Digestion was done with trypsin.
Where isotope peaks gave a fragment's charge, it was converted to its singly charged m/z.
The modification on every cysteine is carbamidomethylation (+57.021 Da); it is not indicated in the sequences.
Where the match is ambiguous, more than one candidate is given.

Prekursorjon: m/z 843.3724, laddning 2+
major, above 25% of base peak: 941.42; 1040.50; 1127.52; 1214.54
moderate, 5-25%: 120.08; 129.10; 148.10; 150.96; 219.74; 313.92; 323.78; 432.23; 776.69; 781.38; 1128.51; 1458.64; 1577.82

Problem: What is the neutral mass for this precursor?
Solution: 1684.730 Da = 2 × (m/z − 1.00728).

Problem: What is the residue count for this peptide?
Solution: 13 residues.

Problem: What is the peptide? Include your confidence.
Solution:
- INDESSVCYWAWR 0.99

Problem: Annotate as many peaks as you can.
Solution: 1214.54 [y9], 941.42 [y6], 1127.52 [y8], 1040.50 [y7], 781.38 [y5], 1458.64 [y11], 432.23 [y3]

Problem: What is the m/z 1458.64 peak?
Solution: That's y11 at m/z 1458.64, in other words the last 11 residues (DESSVCYWAWR), charge 1+.